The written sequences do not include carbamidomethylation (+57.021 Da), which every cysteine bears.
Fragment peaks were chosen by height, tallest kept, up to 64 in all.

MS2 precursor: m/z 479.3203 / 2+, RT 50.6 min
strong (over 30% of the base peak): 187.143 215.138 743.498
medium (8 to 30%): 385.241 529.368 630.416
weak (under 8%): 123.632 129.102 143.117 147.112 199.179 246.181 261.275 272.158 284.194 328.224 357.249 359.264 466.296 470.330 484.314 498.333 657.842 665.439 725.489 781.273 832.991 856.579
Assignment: TLLTGLLVK
Match confidence: very high, 99%
Monoisotopic mass: 956.6270 Da | Bond coverage: 7 of 8 | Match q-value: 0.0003 | Protein match: Serine/threonine-protein kinase akt-1 (akt-1, Q17941) | Position in protein: 420-428 | Taxon: Caenorhabditis elegans | Neutral mass: 956.626 Da | Residues whose order the peaks leave open: G5-L6
Fragment ions:
129.102: y1-H2O
147.112: y1
187.143: a2
215.138: b2
246.181: y2
272.158: internal LTG
284.194: internal GLL
328.224: b3
359.264: y3
385.241: internal LLTG
529.368: y5
630.416: y6
725.489: y7-H2O
743.498: y7
856.579: y8

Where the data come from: The sample was prepared from Caenorhabditis elegans. The sample: material: embryos; treatment: heat stress (26 °C); extract: GFP-Trap immunoprecipitation. Digestion protease: trypsin. Acquisition details: instrument Orbitrap Exploris 480, fragmentation HCD.